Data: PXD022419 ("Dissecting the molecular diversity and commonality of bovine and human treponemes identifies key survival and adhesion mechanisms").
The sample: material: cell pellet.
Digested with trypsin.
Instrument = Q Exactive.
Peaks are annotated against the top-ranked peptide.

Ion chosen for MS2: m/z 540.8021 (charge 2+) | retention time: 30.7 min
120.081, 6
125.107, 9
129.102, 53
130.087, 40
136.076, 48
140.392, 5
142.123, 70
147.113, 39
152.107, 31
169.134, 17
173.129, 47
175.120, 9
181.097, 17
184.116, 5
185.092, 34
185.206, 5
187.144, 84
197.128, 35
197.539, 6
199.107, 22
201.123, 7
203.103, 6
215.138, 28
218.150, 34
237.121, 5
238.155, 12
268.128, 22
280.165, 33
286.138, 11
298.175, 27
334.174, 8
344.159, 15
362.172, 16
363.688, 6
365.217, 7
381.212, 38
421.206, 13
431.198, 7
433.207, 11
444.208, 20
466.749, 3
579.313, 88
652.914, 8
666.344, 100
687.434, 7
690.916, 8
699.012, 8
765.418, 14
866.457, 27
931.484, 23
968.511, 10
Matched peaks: y1 +K at 147.113, y2 +A at 218.150, y3 +Y at 381.212, y5 +PT at 579.313, y6 +S at 666.344, y7 +V at 765.418, y8 +T at 866.457, b2 +LT at 215.138, y1-H2O at 129.102, y1-NH3 at 130.087, y2-NH3 at 201.123, b2-H2O at 197.128, b3-H2O at 298.175, a2 at 187.144, internal-PT-H2O at 181.097, internal-SP at 185.092, internal-PT at 199.107, internal-TT at 203.103, internal-SPT-H2O at 268.128, internal-SPT at 286.138, internal-PTY-H2O at 344.159, internal-PTY at 362.172, internal-PTYA at 433.207, Imm-Y at 136.076
Suggested sequence: LTTVSPTYAK (secure, 99%)
Chemical formula: C49H81N11O16
Share of listed intensity explained: 68%
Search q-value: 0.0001
Observed mass: 1079.590 Da
Stretches of unproven order: L1-T2, P6-T7